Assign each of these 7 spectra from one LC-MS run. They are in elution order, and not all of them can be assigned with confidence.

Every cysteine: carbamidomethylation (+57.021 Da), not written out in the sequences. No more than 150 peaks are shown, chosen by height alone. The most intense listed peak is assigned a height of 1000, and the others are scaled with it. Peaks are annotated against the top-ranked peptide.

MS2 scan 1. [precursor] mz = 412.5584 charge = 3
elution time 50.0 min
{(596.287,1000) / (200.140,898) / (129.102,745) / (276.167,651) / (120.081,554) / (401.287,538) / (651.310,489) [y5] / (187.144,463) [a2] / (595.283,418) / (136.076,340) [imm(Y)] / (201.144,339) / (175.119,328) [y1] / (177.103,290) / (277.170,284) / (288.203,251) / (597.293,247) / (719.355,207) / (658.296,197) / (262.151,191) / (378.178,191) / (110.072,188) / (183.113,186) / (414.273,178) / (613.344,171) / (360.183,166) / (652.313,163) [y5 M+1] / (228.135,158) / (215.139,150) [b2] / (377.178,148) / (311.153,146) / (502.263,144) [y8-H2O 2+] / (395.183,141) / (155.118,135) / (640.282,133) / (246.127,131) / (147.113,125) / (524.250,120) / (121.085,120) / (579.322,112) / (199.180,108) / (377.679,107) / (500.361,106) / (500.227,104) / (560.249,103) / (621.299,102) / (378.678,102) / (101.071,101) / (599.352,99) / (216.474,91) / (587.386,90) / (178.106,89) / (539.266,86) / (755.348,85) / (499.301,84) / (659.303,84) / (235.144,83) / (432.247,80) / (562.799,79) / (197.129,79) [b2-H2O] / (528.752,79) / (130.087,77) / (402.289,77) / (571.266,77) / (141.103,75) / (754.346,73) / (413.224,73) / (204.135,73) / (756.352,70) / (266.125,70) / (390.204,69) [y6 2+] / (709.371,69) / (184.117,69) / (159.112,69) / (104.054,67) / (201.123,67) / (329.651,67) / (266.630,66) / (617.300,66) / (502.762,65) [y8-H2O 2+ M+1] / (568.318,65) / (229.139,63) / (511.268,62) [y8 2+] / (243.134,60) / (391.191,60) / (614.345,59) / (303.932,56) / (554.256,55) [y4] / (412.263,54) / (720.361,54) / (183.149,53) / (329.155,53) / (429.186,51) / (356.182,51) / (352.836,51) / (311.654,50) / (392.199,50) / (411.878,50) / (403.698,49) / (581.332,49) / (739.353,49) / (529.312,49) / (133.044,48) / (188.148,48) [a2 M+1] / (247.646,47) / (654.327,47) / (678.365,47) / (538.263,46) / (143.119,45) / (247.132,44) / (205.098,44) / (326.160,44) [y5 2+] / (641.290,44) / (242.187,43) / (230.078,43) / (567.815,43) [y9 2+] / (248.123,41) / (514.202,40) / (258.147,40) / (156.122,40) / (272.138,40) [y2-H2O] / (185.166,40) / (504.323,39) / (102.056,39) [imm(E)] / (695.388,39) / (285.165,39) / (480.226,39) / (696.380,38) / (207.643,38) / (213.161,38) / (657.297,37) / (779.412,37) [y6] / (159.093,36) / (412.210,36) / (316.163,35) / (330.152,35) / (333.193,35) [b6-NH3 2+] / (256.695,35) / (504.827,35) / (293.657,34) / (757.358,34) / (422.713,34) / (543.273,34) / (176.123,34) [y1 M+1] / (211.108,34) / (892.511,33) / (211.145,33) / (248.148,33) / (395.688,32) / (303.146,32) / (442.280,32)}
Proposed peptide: TLELKPTYDR [confident]
Modified residues: none
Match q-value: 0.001
Protein: Interferon induced protein with tetratricopeptide repeats 1B like 2 (Ifit1bl2, Q3U687)
Protein positions: 326-335
Taxon: Mus musculus
Stretches of unproven order: E3-L4, T7-D9
Probably mixed in: SRVVGNPFDSR, charge 3, m/z 411.88; its peaks: y2 262.151, y3 377.178, b4 442.280, b5 499.301, y4 524.250, b6 613.344, y5 621.299

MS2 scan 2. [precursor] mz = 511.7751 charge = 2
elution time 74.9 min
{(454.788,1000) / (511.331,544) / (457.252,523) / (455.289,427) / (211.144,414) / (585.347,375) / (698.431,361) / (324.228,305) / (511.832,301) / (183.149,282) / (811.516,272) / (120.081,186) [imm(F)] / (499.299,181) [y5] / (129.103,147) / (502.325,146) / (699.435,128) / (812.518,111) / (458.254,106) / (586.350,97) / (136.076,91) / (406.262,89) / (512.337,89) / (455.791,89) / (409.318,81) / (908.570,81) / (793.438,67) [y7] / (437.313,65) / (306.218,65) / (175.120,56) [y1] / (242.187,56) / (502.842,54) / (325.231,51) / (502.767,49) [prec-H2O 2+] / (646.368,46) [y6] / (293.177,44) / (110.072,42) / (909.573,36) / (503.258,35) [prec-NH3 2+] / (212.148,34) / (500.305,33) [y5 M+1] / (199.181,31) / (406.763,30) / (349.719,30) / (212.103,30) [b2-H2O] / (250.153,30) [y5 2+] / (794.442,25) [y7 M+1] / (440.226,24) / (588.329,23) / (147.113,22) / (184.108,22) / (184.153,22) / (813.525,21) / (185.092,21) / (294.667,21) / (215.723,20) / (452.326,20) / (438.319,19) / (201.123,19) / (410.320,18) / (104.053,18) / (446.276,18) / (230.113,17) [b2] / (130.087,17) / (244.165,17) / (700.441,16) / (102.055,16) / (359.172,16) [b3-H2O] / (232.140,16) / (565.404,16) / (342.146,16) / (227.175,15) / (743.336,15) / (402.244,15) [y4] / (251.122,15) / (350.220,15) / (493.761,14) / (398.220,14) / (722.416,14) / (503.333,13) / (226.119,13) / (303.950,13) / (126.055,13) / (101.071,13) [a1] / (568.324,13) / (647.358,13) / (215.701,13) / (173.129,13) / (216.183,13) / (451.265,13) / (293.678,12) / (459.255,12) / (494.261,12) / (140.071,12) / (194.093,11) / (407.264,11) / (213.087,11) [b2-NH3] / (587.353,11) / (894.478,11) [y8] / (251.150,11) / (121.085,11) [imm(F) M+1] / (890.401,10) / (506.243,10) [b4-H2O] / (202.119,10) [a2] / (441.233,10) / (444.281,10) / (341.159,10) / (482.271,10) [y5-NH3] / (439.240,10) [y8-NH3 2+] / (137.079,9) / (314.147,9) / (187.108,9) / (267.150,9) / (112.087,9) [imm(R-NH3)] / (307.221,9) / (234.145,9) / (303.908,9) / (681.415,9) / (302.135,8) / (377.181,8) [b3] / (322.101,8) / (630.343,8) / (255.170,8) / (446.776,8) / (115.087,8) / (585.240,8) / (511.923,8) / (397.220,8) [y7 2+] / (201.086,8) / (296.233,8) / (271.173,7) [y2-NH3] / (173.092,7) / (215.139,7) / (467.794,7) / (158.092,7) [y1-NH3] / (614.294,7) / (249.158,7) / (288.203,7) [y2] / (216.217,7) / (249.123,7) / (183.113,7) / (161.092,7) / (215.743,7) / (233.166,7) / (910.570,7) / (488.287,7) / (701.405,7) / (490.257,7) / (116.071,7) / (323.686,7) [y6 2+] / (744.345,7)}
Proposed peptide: QTFFPGGLR [probable]
Modified residues: none
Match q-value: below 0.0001
Protein: Beta-1,3-galactosyltransferase 5 (B3galt5, Q9JI67)
Protein positions: 262-270
Taxon: Mus musculus
Stretches of unproven order: none

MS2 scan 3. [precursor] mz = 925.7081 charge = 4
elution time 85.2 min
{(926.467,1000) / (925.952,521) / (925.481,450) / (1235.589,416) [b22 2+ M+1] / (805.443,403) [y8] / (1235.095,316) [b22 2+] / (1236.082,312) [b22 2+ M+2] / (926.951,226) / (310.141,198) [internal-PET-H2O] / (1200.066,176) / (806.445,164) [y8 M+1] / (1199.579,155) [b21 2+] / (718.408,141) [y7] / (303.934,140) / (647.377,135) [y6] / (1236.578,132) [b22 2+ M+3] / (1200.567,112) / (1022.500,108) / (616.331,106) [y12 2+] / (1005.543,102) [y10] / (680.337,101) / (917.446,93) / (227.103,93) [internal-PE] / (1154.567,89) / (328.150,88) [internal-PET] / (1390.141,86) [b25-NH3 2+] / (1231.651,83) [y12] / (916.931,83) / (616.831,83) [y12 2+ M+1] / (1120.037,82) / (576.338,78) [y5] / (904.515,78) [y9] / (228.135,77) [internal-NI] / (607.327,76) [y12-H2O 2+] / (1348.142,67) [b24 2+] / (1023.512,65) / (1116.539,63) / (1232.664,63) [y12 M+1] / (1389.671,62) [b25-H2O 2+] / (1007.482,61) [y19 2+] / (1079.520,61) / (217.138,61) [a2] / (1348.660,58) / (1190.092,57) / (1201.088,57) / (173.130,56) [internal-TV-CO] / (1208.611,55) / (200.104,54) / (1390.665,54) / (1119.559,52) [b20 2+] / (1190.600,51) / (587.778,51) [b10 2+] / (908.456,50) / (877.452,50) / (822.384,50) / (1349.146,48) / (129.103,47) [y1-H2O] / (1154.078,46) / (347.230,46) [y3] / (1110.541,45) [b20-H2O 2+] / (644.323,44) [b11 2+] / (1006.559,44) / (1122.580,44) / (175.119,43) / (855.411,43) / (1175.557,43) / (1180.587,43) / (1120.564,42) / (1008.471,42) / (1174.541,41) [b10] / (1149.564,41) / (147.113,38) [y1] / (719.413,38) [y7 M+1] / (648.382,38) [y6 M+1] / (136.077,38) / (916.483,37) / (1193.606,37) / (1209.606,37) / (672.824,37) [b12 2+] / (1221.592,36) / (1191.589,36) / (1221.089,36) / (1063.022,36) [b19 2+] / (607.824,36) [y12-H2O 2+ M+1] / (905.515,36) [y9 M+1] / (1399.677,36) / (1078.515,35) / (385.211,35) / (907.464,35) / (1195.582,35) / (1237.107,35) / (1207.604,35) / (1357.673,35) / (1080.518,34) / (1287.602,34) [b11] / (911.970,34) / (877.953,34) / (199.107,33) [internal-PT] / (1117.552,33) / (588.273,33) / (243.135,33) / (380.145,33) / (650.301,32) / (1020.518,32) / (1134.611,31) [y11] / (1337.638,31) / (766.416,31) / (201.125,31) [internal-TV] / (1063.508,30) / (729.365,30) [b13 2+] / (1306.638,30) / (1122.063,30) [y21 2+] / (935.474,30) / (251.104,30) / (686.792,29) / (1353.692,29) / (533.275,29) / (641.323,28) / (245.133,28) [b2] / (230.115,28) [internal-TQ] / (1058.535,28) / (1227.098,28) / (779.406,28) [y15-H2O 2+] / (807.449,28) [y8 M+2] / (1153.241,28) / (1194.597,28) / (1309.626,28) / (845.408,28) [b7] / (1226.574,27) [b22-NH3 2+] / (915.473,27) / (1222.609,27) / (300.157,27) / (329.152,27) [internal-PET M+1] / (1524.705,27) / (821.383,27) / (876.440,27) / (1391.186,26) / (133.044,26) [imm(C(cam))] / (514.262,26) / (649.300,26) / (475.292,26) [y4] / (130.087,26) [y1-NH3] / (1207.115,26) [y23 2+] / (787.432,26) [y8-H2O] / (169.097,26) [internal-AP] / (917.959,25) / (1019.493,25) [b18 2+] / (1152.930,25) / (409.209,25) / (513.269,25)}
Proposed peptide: MLMDRPTQSNIGIQTVDHSLCAPETVSAATQTVK [confident]
Modified residues: only the fixed ones
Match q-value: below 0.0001
Stretches of unproven order: M1-L2, M3-T7, Q8-N10, Q14-T15, V16-H18, T32-V33
Probably mixed in: AQAELESVSTALSEAESK, charge 2, m/z 925.46; its peaks: b2 200.104, b5 513.269, y6 650.301, y9 935.474, y10 1022.500, y12 1208.611

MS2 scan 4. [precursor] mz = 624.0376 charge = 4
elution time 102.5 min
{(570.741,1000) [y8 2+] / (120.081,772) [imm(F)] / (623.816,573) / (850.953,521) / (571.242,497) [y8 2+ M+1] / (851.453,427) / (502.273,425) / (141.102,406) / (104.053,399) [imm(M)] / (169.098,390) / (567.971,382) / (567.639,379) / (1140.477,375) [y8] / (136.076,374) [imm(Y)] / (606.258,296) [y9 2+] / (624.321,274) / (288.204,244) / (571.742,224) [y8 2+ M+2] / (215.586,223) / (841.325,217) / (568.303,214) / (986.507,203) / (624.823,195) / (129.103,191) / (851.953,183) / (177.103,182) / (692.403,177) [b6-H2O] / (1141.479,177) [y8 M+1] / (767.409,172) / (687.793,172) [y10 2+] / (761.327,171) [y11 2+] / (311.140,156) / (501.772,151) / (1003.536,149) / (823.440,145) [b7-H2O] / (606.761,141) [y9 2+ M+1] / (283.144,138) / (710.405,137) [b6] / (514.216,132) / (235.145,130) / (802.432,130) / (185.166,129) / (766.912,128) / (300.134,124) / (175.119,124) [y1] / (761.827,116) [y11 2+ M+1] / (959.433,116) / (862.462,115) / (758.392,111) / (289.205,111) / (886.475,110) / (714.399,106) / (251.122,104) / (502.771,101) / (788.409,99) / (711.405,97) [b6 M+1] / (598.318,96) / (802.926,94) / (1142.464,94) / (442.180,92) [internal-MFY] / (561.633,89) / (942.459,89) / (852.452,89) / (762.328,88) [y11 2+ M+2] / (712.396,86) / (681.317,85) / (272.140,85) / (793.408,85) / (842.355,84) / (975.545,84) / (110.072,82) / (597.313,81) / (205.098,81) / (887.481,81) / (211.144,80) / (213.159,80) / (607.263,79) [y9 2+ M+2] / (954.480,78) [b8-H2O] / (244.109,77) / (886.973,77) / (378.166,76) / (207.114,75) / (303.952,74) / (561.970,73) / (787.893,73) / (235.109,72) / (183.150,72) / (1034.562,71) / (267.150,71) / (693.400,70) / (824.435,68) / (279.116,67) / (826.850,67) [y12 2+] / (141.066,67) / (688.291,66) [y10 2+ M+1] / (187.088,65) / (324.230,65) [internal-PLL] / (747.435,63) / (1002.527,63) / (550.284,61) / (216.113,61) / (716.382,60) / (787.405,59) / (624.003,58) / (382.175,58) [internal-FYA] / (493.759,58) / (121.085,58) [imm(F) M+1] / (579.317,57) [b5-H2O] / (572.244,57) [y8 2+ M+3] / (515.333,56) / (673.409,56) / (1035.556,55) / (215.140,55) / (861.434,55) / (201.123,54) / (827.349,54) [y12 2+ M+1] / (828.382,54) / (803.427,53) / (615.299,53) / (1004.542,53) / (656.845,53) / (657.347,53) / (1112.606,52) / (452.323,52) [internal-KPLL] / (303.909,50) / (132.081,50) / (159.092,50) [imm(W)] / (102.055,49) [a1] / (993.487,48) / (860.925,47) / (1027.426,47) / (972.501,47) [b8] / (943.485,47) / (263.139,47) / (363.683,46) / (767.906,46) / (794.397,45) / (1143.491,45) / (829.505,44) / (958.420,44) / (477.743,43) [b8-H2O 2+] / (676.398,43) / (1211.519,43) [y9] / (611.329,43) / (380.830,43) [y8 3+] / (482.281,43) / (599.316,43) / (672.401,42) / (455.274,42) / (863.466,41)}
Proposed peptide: EEKPLLMMFYAPWCSM(+15.99)CKR [likely]; alternatively EEKPLLMMFYAP(+15.99)WCSMCKR [unlikely]
Protein: Protein disulfide-isomerase A5 (Pdia5, Q921X9)
Protein positions: 167-185
Taxon: Mus musculus

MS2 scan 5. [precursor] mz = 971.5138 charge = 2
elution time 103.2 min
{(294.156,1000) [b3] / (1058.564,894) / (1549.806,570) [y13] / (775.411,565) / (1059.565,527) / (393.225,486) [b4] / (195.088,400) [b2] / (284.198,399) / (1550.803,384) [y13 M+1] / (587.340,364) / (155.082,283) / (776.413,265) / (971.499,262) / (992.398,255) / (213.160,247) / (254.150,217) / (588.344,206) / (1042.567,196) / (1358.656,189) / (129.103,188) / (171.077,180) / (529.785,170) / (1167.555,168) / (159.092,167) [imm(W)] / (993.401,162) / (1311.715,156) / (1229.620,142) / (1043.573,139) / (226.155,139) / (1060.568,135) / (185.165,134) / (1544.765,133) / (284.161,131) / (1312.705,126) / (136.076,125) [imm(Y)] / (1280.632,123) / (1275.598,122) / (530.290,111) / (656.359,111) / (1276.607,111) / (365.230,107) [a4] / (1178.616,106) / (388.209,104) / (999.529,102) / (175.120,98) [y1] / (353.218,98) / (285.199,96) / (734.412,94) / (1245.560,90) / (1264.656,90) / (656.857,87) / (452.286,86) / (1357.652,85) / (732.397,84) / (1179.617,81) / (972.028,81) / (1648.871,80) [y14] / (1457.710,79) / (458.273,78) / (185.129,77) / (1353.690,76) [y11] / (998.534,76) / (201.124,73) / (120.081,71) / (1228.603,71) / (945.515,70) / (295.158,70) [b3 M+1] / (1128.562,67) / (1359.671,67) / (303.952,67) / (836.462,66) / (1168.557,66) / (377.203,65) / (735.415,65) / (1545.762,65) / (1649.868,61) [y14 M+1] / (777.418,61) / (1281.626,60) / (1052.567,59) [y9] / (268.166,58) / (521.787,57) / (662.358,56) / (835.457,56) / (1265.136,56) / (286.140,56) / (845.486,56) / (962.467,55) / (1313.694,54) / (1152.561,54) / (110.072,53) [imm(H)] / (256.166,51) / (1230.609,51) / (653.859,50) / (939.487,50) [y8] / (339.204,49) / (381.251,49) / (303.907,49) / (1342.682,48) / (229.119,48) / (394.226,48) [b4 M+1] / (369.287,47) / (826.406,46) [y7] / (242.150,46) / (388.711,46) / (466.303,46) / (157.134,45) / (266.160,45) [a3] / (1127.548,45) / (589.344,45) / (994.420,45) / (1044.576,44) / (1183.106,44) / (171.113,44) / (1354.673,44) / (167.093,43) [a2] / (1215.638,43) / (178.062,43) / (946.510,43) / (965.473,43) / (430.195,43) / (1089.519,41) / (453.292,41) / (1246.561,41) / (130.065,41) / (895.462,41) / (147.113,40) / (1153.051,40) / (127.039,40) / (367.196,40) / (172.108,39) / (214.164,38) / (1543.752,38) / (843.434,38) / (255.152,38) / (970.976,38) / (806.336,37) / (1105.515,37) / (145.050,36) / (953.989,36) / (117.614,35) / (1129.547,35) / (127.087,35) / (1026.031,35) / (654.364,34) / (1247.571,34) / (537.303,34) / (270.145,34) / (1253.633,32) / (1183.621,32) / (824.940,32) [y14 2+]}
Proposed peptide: GHVVPVWDILTSNYVSR [confident]
Modified residues: none
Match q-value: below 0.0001
Protein: Epiplakin (Eppk1, Q8R0W0)
Protein positions: 6136-6152
Taxon: Mus musculus
Stretches of unproven order: G1-H2, P5-V6, W7-D8, T11-S16
Probably mixed in: VLALSVETEYTFPLTEK, charge 2, m/z 970.52; its peaks: y1 147.113, b2 213.160, b3 284.198, y3 377.203, y5 587.340, y6 734.412, y7 835.457, y10 1228.603, y11 1357.652, y13 1543.752

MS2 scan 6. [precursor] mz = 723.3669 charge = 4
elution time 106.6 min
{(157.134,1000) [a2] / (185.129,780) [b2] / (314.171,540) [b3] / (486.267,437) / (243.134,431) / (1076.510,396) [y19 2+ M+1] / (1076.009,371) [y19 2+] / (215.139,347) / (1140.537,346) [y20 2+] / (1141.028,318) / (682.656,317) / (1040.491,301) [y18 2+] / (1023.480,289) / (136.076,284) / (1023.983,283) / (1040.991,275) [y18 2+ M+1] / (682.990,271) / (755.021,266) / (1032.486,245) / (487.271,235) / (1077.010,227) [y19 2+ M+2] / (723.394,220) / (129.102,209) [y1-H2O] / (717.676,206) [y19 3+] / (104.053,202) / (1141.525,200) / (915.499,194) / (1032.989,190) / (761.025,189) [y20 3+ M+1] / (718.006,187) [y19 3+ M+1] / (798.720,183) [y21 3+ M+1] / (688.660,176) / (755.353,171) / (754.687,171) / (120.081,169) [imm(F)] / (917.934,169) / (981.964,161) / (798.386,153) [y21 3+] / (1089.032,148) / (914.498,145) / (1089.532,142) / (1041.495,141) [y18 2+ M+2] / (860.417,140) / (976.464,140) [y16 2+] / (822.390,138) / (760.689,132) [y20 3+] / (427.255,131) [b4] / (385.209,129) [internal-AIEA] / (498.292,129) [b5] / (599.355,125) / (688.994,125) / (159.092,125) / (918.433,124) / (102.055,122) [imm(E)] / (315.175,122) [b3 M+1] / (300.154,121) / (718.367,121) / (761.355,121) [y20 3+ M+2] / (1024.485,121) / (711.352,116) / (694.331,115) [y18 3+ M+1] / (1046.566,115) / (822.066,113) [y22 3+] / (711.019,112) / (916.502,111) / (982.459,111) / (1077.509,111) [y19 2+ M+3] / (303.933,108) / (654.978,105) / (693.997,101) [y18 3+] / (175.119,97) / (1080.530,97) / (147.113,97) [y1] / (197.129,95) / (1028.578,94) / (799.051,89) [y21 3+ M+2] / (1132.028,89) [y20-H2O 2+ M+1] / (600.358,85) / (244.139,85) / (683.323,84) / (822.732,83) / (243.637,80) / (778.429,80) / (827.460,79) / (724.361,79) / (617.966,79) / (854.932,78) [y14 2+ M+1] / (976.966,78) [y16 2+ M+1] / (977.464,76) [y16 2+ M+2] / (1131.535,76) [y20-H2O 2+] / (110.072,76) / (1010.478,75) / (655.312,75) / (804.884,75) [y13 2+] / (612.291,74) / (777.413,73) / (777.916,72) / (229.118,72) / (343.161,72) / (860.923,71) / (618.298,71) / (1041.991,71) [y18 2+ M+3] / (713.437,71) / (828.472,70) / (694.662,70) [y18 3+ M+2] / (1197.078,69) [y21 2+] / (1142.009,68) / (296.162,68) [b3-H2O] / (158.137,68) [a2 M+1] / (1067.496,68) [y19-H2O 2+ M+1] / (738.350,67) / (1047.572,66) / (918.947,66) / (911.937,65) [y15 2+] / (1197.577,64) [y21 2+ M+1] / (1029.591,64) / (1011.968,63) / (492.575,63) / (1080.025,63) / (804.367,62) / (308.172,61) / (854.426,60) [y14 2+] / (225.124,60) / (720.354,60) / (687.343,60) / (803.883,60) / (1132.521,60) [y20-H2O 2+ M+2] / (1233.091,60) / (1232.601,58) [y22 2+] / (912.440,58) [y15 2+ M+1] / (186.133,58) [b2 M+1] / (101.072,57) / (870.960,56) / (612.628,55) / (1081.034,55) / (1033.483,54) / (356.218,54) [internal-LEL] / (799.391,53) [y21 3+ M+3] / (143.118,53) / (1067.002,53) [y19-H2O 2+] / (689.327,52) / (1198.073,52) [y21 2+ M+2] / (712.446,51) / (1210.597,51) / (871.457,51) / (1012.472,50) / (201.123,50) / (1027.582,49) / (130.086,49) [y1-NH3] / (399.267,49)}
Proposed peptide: ALELAIEAGAEDVKEAEDEEEKNLFK [probable]
Modified residues: none
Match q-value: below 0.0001
Protein: Translational activator of cytochrome c oxidase 1 (Taco1, Q8K0Z7)
Protein positions: 203-228
Taxon: Mus musculus
Stretches of unproven order: A1-L2, G9-A10, K14-F25
Probably mixed in: WKEGNFNVYLSDLIPVDR, charge 3, m/z 722.37; its peaks: y1 175.119, y4 486.267, y5 599.355, y7 827.460, y8 914.498, y9 1027.582

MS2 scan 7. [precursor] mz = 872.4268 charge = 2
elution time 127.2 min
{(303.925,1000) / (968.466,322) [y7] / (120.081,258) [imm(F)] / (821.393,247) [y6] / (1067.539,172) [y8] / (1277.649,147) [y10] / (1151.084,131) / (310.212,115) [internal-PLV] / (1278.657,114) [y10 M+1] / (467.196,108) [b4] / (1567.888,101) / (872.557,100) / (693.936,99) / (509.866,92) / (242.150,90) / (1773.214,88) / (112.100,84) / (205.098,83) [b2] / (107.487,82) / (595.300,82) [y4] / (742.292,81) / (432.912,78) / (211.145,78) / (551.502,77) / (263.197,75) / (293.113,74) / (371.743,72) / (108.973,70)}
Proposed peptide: FGFDPLVFPEFSWR [probable]
Modified residues: none
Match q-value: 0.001
Protein: Laminin subunit alpha-3 (Lama3, Q61789)
Protein positions: 743-756
Taxon: Mus musculus
Stretches of unproven order: F1-G2, F3-D4, P5-L6, P9-E10, F11-R14

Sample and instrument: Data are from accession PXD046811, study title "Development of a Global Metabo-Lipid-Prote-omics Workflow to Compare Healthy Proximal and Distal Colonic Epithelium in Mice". organism=Mus musculus. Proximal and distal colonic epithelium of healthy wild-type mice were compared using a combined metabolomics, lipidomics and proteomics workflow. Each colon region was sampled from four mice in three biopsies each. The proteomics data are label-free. Protease used: trypsin. Fragmentation by HCD; spectra measured on Q Exactive HF-X.